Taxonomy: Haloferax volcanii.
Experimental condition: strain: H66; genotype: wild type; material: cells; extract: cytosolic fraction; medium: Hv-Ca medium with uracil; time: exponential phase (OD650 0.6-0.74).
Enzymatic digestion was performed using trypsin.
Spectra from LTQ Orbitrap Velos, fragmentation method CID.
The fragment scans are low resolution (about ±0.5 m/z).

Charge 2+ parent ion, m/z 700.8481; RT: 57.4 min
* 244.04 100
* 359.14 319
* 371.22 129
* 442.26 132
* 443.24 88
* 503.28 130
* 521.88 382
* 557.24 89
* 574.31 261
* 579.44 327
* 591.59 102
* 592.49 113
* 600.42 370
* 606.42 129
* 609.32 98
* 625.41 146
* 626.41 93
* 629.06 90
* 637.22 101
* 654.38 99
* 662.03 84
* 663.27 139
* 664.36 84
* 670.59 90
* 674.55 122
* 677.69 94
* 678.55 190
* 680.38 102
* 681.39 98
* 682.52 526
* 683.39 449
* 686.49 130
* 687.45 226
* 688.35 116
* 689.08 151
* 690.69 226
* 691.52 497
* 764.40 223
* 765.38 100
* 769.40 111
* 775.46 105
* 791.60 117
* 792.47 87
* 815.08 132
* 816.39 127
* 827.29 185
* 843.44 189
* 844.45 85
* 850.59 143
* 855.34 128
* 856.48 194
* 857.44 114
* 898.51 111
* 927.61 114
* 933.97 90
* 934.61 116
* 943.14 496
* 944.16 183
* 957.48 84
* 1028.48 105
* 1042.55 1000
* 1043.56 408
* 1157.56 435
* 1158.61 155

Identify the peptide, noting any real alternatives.
SGVDPEEIANELK
Conf.: high

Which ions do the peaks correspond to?
b3 (244.04) | b4 (359.14) | y3-H2O (371.22) | y4 (503.28) | y9²⁺ (521.88) | y5-NH3 or a6 (557.24) | y5 (574.31) | y10²⁺ (579.44) | y11²⁺ (629.06) | y6 (687.45) | y6 M+1 (688.35) | parent-H2O²⁺ (691.52) | y7 (816.39) | b8 (827.29) | b9 (898.51) | y9 (1042.55) | y9 M+1 (1043.56) | y10 (1157.56) | y10 M+1 (1158.61)

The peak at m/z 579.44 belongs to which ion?
m/z 579.44 is due to y10²⁺, that is, the last 10 residues (DPEEIANELK), charge 2+.

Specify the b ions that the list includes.
b3, b4, b8 and b9.